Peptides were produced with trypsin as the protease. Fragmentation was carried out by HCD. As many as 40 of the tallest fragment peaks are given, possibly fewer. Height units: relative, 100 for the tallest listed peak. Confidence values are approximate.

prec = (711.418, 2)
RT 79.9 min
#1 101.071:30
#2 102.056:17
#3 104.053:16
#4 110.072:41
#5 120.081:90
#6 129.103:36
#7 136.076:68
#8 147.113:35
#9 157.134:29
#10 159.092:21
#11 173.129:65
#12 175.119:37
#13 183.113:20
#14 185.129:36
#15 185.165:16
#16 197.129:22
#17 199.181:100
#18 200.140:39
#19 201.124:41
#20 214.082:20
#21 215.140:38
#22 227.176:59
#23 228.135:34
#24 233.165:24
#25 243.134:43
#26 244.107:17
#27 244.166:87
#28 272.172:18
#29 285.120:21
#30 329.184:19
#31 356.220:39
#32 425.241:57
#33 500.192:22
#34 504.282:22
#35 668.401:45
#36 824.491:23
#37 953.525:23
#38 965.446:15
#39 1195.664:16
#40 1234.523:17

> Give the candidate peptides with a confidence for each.
IIELEGVPVLDPK 0.99

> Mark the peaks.
| m/z | ion |
|---|---|
| 102.056 | imm. E |
| 129.103 | y1-H2O |
| 147.113 | y1 |
| 199.181 | a2 |
| 227.176 | b2 |
| 244.166 | y2 |
| 356.220 | b3 |
| 425.241 | int PVLD |
| 668.401 | y6 |
| 824.491 | y8 |
| 953.525 | y9 |
| 1195.664 | y11 |